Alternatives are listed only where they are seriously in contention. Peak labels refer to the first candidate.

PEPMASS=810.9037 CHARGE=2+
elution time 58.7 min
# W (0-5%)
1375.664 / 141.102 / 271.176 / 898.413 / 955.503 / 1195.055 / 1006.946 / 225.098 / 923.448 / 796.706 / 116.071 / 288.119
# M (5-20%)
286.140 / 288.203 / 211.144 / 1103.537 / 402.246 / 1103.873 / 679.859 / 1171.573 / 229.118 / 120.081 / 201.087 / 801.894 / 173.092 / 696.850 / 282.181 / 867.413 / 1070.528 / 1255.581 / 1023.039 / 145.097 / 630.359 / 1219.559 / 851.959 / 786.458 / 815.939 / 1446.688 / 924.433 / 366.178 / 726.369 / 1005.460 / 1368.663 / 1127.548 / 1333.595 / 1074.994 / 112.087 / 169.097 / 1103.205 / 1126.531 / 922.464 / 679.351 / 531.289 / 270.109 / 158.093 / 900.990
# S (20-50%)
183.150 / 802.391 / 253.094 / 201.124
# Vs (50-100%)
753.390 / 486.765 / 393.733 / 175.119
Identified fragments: 753.39 y13^2, 486.77 y8^2, 175.12 y1, 802.39 p-17^2, 201.12 a2, 286.14 b3, 288.20 y2, 402.25 y3, 1171.57 y10-17, 229.12 b2, 120.08 F immonium, 801.89 p-18^2, 696.85 y12^2, 1070.53 y9-17, 630.36 y5, 1219.56 b11, 786.46 y6, 1446.69 b13, 1333.60 b12, 112.09 R-17 immonium, 531.29 y4, 270.11 internal TDA-18, 158.09 y1-17, 1375.66 y12-17, 271.18 y2-17, 955.50 y8-17, 288.12 internal TDA
Assignment: DLGFTDADRVENIR
Estimated confidence: 0.99
Mods: none
Elemental formula: C68H109N21O25
Calculated monoisotopic mass: 1619.7903 Da
Share of listed intensity explained: 55%
Taxon: Paracoccus denitrificans
Observed mass: 1619.793 Da

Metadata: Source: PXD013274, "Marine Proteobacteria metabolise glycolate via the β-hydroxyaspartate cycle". The biological material was derived from Paracoccus denitrificans PD1222. Conditions of this sample: strain: PD1222; material: cells; time: mid-exponential phase; extract: SDS lysate, tryptic peptides (SP3). The peptides result from digestion with trypsin. Data were collected on Q Exactive.